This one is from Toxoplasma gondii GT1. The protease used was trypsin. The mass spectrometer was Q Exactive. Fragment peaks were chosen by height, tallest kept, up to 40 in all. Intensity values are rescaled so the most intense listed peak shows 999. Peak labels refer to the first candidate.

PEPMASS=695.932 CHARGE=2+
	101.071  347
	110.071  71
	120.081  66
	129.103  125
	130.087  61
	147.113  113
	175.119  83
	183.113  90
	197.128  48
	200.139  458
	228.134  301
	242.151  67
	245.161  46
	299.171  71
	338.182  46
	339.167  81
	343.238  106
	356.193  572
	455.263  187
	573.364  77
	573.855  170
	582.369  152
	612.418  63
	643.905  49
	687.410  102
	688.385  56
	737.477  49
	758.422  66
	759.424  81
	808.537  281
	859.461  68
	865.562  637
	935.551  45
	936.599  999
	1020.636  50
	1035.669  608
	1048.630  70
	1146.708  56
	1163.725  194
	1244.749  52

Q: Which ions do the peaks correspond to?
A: {"147.113": "y1 +K", "343.238": "y3 +PV", "612.418": "y5 +RL", "808.537": "y7 +PV", "865.562": "y8 +G", "936.599": "y9 +A", "1035.669": "y10 +V", "1163.725": "y11 +Q", "582.369": "y11++", "228.134": "b2 +NL", "356.193": "b3 +Q", "455.263": "b4 +V", "935.551": "b9", "1048.630": "b10 +L", "1244.749": "b12 +PV", "129.103": "y1-H2O", "130.087": "y1-NH3", "1146.708": "y11-NH3", "573.855": "y11-NH3++", "338.182": "b3-H2O", "339.167": "b3-NH3", "200.139": "a2", "1020.636": "a10", "687.410": "p-NH3++", "197.128": "internal-PV", "242.151": "internal-LQ", "299.171": "internal-QVA", "101.071": "imm. Q"}

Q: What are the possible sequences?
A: NLQVAGPVRLPVK
Match confidence: 99%